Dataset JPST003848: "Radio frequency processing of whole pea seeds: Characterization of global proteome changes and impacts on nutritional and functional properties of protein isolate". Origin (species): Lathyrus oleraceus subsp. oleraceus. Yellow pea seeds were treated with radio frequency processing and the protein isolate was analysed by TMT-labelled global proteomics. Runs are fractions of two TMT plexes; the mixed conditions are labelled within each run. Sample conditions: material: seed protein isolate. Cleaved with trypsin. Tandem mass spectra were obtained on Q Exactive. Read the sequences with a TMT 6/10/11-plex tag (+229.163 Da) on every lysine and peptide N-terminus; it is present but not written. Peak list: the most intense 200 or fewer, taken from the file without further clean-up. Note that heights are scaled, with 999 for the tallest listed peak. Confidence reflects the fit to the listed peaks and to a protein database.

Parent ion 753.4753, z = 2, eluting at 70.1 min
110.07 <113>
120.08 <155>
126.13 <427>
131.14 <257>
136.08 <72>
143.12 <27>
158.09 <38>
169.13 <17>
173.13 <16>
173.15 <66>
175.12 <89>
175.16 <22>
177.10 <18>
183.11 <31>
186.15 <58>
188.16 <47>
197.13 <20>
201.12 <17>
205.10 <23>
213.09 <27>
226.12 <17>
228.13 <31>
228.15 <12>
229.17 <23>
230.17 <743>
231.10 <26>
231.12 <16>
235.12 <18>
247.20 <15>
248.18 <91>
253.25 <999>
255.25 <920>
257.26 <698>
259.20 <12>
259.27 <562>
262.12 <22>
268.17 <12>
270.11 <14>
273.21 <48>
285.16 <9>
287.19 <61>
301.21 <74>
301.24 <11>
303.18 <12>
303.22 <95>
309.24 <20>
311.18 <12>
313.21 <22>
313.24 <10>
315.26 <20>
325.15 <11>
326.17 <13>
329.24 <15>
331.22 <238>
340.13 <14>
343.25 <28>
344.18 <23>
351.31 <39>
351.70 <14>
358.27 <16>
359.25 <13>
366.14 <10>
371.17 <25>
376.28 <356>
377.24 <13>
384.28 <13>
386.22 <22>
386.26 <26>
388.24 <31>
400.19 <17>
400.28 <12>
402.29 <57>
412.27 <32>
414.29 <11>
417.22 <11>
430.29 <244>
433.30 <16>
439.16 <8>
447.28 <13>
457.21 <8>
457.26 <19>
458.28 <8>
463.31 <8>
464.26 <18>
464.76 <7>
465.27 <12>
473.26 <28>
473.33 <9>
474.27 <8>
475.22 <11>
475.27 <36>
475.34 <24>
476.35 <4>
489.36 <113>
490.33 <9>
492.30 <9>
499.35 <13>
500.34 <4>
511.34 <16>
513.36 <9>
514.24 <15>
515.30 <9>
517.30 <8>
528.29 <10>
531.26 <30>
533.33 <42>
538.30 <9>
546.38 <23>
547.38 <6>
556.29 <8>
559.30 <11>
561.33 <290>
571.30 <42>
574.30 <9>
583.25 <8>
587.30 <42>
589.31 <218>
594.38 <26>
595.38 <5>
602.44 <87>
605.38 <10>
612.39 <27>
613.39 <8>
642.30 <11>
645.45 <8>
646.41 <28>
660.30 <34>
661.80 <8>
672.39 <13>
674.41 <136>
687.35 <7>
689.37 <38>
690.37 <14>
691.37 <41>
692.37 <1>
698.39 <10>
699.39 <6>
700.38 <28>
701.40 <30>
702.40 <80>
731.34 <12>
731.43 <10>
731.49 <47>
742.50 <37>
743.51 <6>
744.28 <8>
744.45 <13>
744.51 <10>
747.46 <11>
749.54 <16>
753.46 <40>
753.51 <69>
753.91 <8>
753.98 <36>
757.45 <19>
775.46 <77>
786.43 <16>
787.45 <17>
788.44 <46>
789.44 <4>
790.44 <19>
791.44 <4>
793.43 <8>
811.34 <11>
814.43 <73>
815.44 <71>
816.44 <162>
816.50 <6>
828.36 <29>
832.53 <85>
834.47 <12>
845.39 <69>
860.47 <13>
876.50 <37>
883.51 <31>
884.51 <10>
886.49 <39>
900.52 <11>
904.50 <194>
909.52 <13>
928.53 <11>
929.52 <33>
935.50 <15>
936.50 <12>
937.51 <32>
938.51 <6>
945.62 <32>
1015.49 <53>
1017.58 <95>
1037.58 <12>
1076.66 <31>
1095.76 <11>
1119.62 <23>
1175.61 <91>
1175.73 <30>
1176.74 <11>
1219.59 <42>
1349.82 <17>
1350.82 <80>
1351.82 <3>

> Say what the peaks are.
m/z 126.13: reporter
m/z 131.14: reporter
m/z 230.17: whole tag
m/z 303.22: a1
m/z 326.17: int ITE-18
m/z 331.22: b1
m/z 344.18: int ITE
m/z 358.27: y1-18
m/z 359.25: y1-17
m/z 376.28: y1
m/z 402.29: a2
m/z 412.27: b2-18
m/z 430.29: b2
m/z 457.26: int ITEL
m/z 475.22: int MITE
m/z 489.36: y2
m/z 533.33: a3
m/z 561.33: b3
m/z 602.44: y3
m/z 646.41: a4
m/z 674.41: b4
m/z 731.49: y4
m/z 747.46: a5
m/z 757.45: b5-18
m/z 775.46: b5
m/z 832.53: y5
m/z 876.50: a6
m/z 886.49: b6-18
m/z 904.50: b6
m/z 945.62: y6
m/z 1017.58: b7
m/z 1076.66: y7
m/z 1175.73: y8

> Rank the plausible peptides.
TVMITELIK - 0.99
Likely also present: ASSNLNLLGFGINAENNQR, 3+, precursor 754.40. Ions: y1 175.12, y2 303.18, b2 388.24, y3 417.22, b3 475.27, y4 531.26, b4 589.31, y5 660.30, b5 702.40, b6 816.44, y7 845.39, b7 929.52, y9 1015.49, y11 1219.59